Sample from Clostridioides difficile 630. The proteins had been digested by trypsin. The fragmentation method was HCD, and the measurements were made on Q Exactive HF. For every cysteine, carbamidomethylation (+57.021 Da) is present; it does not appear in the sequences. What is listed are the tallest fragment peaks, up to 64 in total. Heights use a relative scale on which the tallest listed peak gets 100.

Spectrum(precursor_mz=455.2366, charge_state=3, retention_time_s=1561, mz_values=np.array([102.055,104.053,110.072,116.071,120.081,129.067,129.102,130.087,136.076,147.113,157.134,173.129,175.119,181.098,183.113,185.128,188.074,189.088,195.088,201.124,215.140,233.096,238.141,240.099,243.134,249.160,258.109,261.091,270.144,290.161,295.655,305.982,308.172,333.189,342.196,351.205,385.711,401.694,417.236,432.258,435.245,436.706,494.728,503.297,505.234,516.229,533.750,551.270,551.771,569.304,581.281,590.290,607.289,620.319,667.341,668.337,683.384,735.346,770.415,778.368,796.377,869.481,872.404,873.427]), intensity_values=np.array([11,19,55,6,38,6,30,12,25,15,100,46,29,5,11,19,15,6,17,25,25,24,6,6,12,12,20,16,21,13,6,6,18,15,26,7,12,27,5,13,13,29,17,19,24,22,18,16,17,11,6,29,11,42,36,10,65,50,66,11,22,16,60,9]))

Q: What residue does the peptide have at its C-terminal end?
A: Arginine (R).

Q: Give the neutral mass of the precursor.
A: That works out to 1362.688 Da: (m/z − 1.00728) × 3.

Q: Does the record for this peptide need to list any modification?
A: No.

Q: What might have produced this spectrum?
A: AILGHHDGMGVTR (very high)

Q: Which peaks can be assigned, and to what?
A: 157.13 [a2], 872.40 [y8], 110.07 [H immonium], 735.35 [y7], 620.32 [y6], 590.29 [y11++], 175.12 [y1], 436.71 [y8++], 505.23 [y9++], 104.05 [M immonium], 185.13 [b2], 308.17 [internal LGH], 533.75 [y10++], 432.26 [y4], 581.28 [y11-H2O++]

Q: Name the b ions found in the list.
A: b2.

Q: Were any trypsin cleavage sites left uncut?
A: No, none.

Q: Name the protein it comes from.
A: Metal-dependent phosphohydrolase (CD630_07040, Q189P8), residues 90 to 102.